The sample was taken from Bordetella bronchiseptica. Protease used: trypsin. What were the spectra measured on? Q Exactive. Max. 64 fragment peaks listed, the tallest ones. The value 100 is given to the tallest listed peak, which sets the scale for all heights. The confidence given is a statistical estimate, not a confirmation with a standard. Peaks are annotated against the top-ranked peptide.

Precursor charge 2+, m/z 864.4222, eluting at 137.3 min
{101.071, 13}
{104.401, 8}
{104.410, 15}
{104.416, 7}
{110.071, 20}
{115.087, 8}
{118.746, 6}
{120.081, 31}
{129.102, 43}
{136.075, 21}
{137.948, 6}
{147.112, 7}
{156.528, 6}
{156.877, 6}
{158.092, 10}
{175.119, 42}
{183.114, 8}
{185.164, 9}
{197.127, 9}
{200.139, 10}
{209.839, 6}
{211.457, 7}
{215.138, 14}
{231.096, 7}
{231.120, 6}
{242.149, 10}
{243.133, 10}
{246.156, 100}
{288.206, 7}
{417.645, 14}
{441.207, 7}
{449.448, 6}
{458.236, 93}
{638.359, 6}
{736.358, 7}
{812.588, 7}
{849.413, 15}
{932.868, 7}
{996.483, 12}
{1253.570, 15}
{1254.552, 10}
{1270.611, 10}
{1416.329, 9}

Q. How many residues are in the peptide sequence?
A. 14 amino acid residues.

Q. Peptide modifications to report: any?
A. Nope.

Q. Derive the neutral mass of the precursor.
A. 1726.830 Da [(m/z − 1.00728) × 2].

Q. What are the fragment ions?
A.
imm(Q): 101.071
imm(F): 120.081
imm(Y): 136.075
y1-NH3: 158.092
y1: 175.119
b2-NH3: 183.114
b2: 200.139
y2: 246.156
y4-NH3: 441.207
y4: 458.236
y7: 849.413
y8: 996.483
y10: 1253.570
b10: 1270.611

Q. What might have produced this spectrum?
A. KAFQQEFYLDPDAR
Estimated confidence: 0.99

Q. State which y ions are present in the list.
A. y1, y2, y4, y7, y8 and y10.

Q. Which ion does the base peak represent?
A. The ion y2 gives the peak at m/z 246.156; it corresponds to the last 2 residues (AR), charge 1+.

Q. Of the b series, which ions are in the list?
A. b2 and b10.